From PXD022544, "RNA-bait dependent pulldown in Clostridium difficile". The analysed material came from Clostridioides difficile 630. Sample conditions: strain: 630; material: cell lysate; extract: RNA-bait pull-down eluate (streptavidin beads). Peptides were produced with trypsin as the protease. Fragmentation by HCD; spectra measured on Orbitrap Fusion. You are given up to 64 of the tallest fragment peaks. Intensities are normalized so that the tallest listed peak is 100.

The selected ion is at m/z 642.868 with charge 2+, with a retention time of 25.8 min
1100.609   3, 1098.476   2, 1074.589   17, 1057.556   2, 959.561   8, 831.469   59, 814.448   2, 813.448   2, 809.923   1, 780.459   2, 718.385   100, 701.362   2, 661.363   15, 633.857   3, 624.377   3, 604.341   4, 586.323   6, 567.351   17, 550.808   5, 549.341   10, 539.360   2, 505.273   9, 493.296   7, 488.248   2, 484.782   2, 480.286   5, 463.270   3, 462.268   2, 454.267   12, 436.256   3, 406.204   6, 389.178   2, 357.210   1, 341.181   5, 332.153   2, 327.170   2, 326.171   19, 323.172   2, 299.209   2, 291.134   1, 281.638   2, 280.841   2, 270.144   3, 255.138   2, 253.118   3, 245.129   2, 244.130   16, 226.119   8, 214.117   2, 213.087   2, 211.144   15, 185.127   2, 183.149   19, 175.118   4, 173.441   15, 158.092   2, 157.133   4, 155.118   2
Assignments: -
Top candidate: unidentified